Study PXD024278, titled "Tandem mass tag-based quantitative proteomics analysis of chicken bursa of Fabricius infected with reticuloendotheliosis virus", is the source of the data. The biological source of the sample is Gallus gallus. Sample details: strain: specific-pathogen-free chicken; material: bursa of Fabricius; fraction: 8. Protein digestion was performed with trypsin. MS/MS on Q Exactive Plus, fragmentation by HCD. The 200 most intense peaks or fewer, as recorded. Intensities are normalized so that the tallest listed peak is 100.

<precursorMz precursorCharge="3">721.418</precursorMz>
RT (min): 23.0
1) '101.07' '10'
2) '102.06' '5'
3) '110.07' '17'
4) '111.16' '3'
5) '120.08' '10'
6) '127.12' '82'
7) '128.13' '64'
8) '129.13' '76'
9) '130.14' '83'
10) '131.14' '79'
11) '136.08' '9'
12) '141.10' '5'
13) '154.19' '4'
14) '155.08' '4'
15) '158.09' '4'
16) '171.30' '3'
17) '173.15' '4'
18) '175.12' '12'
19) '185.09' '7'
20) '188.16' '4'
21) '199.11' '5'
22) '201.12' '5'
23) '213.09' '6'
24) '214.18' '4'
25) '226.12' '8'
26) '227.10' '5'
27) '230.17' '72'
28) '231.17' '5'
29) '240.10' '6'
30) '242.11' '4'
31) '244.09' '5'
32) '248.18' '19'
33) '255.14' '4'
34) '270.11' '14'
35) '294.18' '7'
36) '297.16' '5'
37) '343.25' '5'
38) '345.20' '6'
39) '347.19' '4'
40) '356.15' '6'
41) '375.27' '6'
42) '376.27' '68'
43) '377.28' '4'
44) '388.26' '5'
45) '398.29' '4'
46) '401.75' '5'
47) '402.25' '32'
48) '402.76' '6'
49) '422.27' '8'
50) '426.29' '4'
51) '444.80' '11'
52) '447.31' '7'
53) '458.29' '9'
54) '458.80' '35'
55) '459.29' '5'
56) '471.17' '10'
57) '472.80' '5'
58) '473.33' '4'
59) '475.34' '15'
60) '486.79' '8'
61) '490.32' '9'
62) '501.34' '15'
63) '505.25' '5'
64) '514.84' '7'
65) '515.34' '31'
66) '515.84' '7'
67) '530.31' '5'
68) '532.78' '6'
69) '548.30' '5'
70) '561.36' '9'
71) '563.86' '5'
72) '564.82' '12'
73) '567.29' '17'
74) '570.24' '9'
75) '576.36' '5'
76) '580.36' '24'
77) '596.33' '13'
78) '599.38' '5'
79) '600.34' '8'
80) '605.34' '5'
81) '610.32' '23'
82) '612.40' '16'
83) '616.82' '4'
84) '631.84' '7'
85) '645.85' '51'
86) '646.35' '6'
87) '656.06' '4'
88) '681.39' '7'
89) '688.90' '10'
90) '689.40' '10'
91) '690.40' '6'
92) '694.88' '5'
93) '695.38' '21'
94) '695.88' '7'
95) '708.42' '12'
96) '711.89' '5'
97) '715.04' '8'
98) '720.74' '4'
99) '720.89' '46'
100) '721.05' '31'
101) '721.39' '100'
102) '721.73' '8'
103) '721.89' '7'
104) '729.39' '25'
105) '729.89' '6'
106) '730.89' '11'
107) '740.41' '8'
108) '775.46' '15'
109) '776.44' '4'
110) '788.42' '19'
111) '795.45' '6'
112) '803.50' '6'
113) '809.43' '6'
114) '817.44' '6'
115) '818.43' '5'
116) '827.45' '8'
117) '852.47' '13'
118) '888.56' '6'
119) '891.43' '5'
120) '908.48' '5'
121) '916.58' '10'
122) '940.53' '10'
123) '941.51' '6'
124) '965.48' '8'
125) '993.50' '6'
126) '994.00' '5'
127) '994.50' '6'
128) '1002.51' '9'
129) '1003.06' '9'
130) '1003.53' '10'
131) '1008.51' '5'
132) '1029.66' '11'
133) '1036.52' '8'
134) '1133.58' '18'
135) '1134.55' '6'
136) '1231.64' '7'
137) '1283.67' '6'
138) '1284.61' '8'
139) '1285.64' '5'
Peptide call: [TMT6plex]-K[TMT6plex]SELLPAGW[Dioxidation]EANK[TMT6plex] [85%]
Modifications: a TMT 6/10/11-plex tag on the N-terminus, a TMT 6/10/11-plex tag on K1, dioxidation on W9 and a TMT 6/10/11-plex tag on K13
Chemical formula: C89[13C]12H163N20[15N]3O28
Theoretical neutral mass: 2161.2352 Da
Share of listed intensity explained: 43%
Backbone bonds with an ion: 10 of 12
From protein: Proteasome inhibitor PI31 subunit (PSMF1, Q5ZJL3)
Residues: 50-62
Protein's organism: Gallus gallus
Order taken from the database: S2-E3, W9-E10
Interpreted peaks: 102.06 (imm(E)); 127.12 (reporter); 128.13 (reporter); 129.13 (reporter); 130.14 (reporter); 131.14 (reporter); 226.12 (internal PAG); 230.17 (whole tag); 231.17 (whole tag 13C); 376.27 (y1); 377.28 (y1 13C); 402.25 (b3(2+)); 402.76 (b3(2+) 13C); 458.80 (b4(2+)); 490.32 (y2); 515.34 (b5(2+)); 561.36 (y3); 563.86 (b6(2+)); 567.29 (y8(2+)); 599.38 (b7(2+)); 788.42 (y12(2+)); 803.50 (b3); 891.43 (y5-NH3); 908.48 (y5); 916.58 (b4); 965.48 (y6); 1029.66 (b5); 1036.52 (y7); 1133.58 (y8)